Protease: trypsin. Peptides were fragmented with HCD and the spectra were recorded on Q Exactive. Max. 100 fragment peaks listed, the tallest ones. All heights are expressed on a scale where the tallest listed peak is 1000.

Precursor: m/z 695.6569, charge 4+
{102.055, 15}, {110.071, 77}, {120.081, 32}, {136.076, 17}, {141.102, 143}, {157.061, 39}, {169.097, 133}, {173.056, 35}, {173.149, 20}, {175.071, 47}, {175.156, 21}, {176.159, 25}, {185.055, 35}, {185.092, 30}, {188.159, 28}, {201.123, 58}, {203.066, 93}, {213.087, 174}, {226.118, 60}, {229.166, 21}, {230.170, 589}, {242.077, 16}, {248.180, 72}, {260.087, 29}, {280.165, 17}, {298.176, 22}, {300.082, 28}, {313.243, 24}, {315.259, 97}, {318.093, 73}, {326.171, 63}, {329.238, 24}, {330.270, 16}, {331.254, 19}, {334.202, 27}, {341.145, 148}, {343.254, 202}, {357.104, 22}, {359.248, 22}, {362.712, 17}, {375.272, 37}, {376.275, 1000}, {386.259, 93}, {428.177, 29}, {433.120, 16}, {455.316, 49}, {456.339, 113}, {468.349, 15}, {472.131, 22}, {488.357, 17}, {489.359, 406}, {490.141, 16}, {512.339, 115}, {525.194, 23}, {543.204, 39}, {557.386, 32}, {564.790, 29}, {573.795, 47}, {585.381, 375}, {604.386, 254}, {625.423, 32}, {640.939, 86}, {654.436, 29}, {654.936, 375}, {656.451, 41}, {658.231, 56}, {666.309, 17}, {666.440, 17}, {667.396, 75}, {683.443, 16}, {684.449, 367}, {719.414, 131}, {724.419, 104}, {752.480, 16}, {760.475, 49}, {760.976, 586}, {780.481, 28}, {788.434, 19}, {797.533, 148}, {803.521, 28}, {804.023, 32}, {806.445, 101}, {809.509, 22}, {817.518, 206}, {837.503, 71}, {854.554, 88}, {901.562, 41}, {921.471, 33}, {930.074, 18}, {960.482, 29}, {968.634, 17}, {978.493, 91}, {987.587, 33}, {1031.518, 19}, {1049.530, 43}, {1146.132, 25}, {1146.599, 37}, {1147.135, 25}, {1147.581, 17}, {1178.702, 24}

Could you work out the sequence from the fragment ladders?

The neutral mass is 2778.598 Da for the 4+ precursor at m/z 695.6569.

y series, C-terminal residue first, counted from water plus a proton (19.018):
y1 376.275: +357.257 = K(+229.16)
y2 489.359: +113.084 = L/I
y3 604.386: +115.027 = D
y4 719.414: +115.028 = D
y5 806.445: +87.031 = S
y6 921.471: +115.026 = D
y7 978.493: +57.022 = G
y8 1049.530: +71.037 = A
From the last y ion to the intact peptide (MH+): 1730.08 = a gap that this step does not resolve

b ions: N-terminus first, starting mass one proton (1.007):
b1 343.254: +342.247 = L/I with the terminal +229.16
b2 456.339: +113.085 = L/I
b3 585.381: +129.042 = E
b4 684.449: +99.068 = V
b5 797.533: +113.084 = L/I
b6 854.554: +57.021 = G

Between the cleavages of b 854.554 and y 1049.530, by the precursor mass: 876.53 = a gap that this step does not resolve

The steps fix (tmt)-LLEVLG<gap 876.53>AGDSDDLK(tmt), where a mass stands for residues that they leave open. I and L are not distinguished.

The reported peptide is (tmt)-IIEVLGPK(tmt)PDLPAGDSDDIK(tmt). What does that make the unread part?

- PK(tmt)PDLP: calculated 876.527, observed 876.53
Whole peptide: calculated 2778.599 Da, measured 2778.598.

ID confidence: confident, 99%
Annotated peaks: 376.275 (y1); 230.170 (intact tag); 760.976 (b10²⁺); 489.359 (y2); 585.381 (b3); 654.936 (b8²⁺); 684.449 (b4); 604.386 (y3); 817.518 (b11²⁺); 343.254 (b1); 213.087 (int PD); 341.145 (int PAGD); 797.533 (b5); 141.102 (int PA-CO); 169.097 (int PA); 719.414 (y4); 512.339 (int GPK(tmt)); 456.339 (b2); 806.445 (y5); 315.259 (a1); 203.066 (int DS); 978.493 (y7); 854.554 (b6); 667.396 (int PK(tmt)PD); 318.093 (int DSD); 326.171 (int PDL); 226.118 (int PAG); 455.316 (int PK(tmt)); 175.071 (int DS-CO); 573.795 (y9²⁺); 1049.530 (y8); 656.451 (a4); 901.562 (b13²⁺); 543.204 (int PAGDSD); 173.056 (int GD); 185.055 (int DS-H2O); 987.587 (b15²⁺); 921.471 (y6); 557.386 (a3); 625.423 (int LGPK(tmt)); 185.092 (int PD-CO); 260.087 (int GDS); 564.790 (y9-H2O²⁺); 428.177 (int PAGDS); 960.482 (y7-H2O); 300.082 (int DSD-H2O); 780.481 (int PK(tmt)PDL); 1146.132 (b18²⁺); 359.248 (y1-NH3); 788.434 (y5-H2O); 1031.518 (y8-H2O); 930.074 (b14²⁺); 666.440 (b4-H2O); 433.120 (int DSDD); 242.077 (int GDS-H2O); 102.055 (E immonium)